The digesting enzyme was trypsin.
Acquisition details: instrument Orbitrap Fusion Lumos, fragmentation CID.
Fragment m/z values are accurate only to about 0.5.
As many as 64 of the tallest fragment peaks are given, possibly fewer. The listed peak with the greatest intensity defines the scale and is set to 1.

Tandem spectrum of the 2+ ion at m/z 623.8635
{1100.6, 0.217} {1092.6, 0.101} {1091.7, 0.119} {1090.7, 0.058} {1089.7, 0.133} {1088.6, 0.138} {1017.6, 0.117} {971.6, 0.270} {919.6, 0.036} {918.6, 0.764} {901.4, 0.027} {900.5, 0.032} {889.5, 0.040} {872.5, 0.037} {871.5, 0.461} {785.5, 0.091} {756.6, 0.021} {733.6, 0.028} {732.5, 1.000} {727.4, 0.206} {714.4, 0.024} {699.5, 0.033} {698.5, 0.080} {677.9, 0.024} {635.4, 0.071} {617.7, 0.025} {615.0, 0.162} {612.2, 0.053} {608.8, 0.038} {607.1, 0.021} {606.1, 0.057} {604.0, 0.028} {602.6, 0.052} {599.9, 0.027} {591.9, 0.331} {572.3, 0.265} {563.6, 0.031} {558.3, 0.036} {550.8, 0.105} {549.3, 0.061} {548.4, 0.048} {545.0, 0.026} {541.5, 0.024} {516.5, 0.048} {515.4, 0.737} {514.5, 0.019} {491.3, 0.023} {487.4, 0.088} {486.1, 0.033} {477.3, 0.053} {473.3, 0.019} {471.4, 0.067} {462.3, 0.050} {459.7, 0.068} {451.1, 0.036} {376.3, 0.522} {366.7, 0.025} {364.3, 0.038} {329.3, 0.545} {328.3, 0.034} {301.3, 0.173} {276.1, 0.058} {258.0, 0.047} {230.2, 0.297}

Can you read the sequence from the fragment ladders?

Precursor record: m/z 623.8635 | charge 2+ | neutral mass 1245.712 Da.

y-ion series, C-terminus onward, starting at 19.018 (water plus a proton):
y1 376.3: +357.3 = K(+229.16)
y2 491.3: +115.0 = D
y3 548.4: +57.1 = G
y4 635.4: +87.0 = S
y5 732.5: +97.1 = P
y6 918.6: +186.1 = W
From the final y ion to the whole peptide (MH+): 328.1 = V with the terminal +229.16

With a proton (1.007) as the starting point, the b ladder from the N-terminus reads:
b1 329.3: +328.3 = V with the terminal +229.16
b2 515.4: +186.1 = W
b 756.6: +241.2 = a gap consistent with L/I + Q
b 871.5: +114.9 = D
Step from the last b ion to MH+ less water: 357.2 = K(+229.16)

Calculated mass 1245.712 Da; matched peptide [TMT6plex]-VWPSGDK[TMT6plex].

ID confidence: 99%
Peak identities:
376.3 → y1
491.3 → y2
548.4 → y3
635.4 → y4
732.5 → y5
366.7 → y5++
918.6 → y6
329.3 → b1
515.4 → b2
756.6 → b5
871.5 → b6
473.3 → y2-H2O
714.4 → y5-H2O
900.5 → y6-H2O
301.3 → a1
487.4 → a2
615.0 → prec-H2O++
516.5 → b2 13C
733.6 → y5 13C
872.5 → b6 13C
919.6 → y6 13C